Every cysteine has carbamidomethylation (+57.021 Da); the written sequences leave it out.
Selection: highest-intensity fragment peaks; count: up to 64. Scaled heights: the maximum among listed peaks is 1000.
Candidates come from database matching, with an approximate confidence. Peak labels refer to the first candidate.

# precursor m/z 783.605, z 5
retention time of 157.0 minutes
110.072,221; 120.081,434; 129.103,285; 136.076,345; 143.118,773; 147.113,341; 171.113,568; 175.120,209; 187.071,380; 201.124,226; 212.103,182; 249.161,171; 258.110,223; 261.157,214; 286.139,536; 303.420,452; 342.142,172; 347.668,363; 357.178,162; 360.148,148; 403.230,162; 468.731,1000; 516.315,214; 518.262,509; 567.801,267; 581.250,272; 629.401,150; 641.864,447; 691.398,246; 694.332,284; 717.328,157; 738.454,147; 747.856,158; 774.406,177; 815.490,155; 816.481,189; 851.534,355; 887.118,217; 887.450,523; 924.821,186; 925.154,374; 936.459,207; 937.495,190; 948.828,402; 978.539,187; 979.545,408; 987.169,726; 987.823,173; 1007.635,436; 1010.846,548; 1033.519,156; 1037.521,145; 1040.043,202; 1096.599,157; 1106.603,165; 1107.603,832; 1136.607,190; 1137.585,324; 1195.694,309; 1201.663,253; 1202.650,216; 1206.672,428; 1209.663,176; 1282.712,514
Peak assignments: y1 at 147.113, y2 at 261.157, y18²⁺ at 1040.043, y19²⁺ at 1096.599, y21²⁺ at 1201.663, b5 at 581.250, b6 at 694.332, b6²⁺ at 347.668, b8 at 936.459, b8²⁺ at 468.731, b9²⁺ at 518.262, b10²⁺ at 567.801, y1-H2O at 129.103, b14-H2O²⁺ at 747.856, int. IGD at 286.139, imm H at 110.072
Proposed peptide: DGRDHIIEVVGSSM(ox)PLIGDHQDEDKQLIVELVVNK
ID confidence: 90%
Modified residues: oxidation on M14
Elemental formula: C168H277N47O58S
Calculated mass: 3912.9891 Da
Intensity explained: 26%
Cleavages seen: 10 of 34
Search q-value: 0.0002
Source protein: Synapsin-1 (SYN1, P17600)
Position in protein: 379-413
Species: Homo sapiens
Neutral mass: 3912.989 Da
Stretches of unproven order: D1-H5, I7-E8, G11-M14, P15-L16, G18-V33

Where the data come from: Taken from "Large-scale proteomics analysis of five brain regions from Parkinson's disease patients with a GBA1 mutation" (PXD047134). Organism: Homo sapiens. Recorded for this sample: material: brain tissue; clinical group: idiopathic Parkinson's disease. Cleaved with trypsin. Spectra were recorded on Q Exactive HF using HCD fragmentation.